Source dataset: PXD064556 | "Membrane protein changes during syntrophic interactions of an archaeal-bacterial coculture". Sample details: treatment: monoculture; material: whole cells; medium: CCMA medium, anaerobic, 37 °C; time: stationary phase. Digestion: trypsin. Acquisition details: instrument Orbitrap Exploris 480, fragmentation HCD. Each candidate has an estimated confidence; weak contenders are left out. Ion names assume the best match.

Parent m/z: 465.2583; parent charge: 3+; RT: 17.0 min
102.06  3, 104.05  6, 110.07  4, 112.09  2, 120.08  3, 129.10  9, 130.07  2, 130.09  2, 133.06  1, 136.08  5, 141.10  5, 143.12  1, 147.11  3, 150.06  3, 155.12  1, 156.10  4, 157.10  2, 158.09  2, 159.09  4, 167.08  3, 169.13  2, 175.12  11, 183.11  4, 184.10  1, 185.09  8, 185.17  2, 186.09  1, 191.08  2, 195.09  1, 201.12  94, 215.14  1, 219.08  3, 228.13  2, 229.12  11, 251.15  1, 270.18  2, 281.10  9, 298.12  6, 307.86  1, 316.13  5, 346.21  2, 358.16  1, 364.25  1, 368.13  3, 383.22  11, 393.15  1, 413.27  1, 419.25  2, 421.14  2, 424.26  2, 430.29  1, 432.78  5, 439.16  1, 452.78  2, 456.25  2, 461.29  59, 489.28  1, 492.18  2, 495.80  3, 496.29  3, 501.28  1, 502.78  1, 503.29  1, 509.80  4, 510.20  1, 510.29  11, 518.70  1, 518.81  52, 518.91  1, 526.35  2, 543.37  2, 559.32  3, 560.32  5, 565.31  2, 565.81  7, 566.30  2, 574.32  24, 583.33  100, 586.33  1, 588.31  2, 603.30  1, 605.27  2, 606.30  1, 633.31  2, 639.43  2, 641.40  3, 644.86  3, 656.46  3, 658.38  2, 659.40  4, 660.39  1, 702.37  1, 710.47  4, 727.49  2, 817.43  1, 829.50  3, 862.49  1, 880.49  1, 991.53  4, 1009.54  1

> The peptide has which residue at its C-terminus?
Arginine, symbol R.

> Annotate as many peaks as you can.
175.12 = y1; 430.29 = y3; 543.37 = y4; 656.46 = y5; 727.49 = y6; 364.25 = y6^2; 432.78 = y7^2; 461.29 = y8^2; 518.81 = y9^2; 346.21 = y9^3; 583.33 = y10^2; 229.12 = b2; 358.16 = b3; 158.09 = y1-NH3; 413.27 = y3-NH3; 526.35 = y4-NH3; 639.43 = y5-NH3; 710.47 = y6-NH3; 424.26 = y7-NH3^2; 452.78 = y8-NH3^2; 510.29 = y9-NH3^2; 574.32 = y10-H2O^2; 201.12 = a2; 195.09 = internal GH; 439.16 = internal EN(deam)GH; 102.06 = imm. E; 110.07 = imm. H; 112.09 = imm. R-NH3

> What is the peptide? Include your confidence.
#1 DIEN(deam)GHALIVRR | high